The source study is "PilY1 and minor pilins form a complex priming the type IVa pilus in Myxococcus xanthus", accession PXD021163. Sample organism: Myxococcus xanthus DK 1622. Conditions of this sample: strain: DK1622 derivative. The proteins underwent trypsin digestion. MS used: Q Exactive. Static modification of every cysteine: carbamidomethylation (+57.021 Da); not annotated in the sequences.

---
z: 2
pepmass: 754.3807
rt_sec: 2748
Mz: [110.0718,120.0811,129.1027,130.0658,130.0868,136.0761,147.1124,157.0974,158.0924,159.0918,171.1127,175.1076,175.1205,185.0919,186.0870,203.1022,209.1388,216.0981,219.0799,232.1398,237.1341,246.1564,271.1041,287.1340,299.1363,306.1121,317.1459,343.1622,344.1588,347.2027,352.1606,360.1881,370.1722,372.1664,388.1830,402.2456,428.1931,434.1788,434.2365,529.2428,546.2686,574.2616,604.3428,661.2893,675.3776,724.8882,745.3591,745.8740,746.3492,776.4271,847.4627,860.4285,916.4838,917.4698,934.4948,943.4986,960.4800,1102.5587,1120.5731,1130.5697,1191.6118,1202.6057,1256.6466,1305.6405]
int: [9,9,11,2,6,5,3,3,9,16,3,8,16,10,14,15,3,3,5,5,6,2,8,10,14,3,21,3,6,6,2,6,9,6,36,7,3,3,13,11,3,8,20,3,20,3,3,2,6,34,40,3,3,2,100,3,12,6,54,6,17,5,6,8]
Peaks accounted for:
y1	175.12
y2	246.16
y3	347.20
y4	434.24
y6	604.34
y7	675.38
y8	776.43
y9	847.46
y10	934.49
y11	1120.57
y12	1191.61
y13	1305.64
b2	203.10
b3	317.15
b4	388.18
b5	574.26
b6	661.29
y1-NH3	158.09
y10-H2O	916.48
y10-NH3	917.47
y11-H2O	1102.56
b2-H2O	185.09
b3-H2O	299.14
b4-H2O	370.17
a2	175.11
a4	360.19
a5	546.27
p-NH3^2	745.87
int(GL)	171.11
int(NA)	186.09
int(TN)	216.10
int(TNA)	287.13
int(NAW)	372.17
Imm-W	159.09
First choice: TTNAWSATAGLSTAR
Certainty: very high
Alternative assignments: none
Modifications: none; Monoisotopic mass: 1506.7427 Da; Error: +2.8 ppm; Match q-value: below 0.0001; From protein: Kelch motif/HYR domain protein (MXAN_6245, Q1CYZ9); Protein positions: 658-672; Organism: Myxococcus xanthus; Precursor neutral mass: 1506.747 Da